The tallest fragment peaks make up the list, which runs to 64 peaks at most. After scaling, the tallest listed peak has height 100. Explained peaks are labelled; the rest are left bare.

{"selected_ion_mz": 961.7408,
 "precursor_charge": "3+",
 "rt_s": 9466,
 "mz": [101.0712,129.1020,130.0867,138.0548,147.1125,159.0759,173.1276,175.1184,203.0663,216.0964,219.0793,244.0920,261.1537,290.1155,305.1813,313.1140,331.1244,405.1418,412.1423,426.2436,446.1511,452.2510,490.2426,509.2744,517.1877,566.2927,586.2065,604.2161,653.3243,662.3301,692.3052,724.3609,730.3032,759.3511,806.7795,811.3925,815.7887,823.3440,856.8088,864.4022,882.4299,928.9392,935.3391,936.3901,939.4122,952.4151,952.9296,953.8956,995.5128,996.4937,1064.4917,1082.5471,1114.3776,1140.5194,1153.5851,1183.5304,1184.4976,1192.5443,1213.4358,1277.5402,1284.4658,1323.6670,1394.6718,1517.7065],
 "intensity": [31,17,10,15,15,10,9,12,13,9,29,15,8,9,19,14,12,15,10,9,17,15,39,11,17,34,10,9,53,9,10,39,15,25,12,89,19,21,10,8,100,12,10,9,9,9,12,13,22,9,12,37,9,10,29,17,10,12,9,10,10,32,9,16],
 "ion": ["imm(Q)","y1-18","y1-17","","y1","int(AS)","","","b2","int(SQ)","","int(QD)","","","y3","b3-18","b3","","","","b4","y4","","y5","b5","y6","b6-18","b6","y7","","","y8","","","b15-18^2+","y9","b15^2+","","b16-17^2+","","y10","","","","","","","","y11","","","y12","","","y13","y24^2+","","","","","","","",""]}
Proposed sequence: DSQDASAEQSDHDDEVASLASASGGFGTK at M+1
Reliability: high, 90%
Modified residues: none; Monoisotopic mass: 2881.2122 Da; Share of listed intensity explained: 60%; Backbone bonds with an ion: 18 of 28; Protein match: Enhancer of mRNA-decapping protein 4 (EDC4, Q6P2E9); Residues: 870-898; Species: Homo sapiens; Order not shown by the fragments: D1-S2, A7-E15, G27-T28

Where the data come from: Sampled organism(s): Homo sapiens. Peptides were produced with trypsin as the protease. Fragmentation used: HCD.